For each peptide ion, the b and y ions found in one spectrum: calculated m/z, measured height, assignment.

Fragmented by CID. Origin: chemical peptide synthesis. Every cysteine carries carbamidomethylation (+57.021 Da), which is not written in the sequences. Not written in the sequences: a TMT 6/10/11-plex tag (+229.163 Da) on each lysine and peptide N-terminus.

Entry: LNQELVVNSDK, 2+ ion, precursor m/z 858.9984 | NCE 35
343.254 ... 15 b1
376.276 ... 100 y1
457.297 ... 17 b2
491.303 ... 8 y2
578.335 ... 19 y3
585.356 ... 18 b3
687.875 ... 4 y10++
692.378 ... 58 y4
714.398 ... 59 b4
791.446 ... 69 y5
827.482 ... 69 b5
890.514 ... 38 y6
926.551 ... 76 b6
1003.599 ... 38 y7
1025.619 ... 52 b7
1132.641 ... 19 y8
1139.662 ... 18 b8
1226.694 ... 5 b9
1260.700 ... 10 y9
1341.721 ... 93 b10
1374.743 ... 27 y10

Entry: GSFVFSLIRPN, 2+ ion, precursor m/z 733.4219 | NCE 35
230.114 ... 6 y2
287.192 ... 3 b1
374.224 ... 6 b2
386.215 ... 2 y3
499.299 ... 4 y4
521.292 ... 15 b3
612.383 ... 4 y5
618.869 ... 100 b9++
620.361 ... 30 b4
667.395 ... 10 b10++
699.415 ... 9 y6
767.429 ... 15 b5
846.483 ... 19 y7
854.461 ... 20 b6
945.552 ... 11 y8
967.545 ... 23 b7
1080.629 ... 19 b8
1092.620 ... 8 y9
1179.652 ... 6 y10
1236.730 ... 9 b9

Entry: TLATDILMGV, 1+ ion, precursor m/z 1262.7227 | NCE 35
444.302 ... 4 b2
515.339 ... 8 b3
616.387 ... 6 b4
731.414 ... 74 b5
844.498 ... 54 b6
957.582 ... 100 b7
1088.622 ... 85 b8
1145.644 ... 39 b9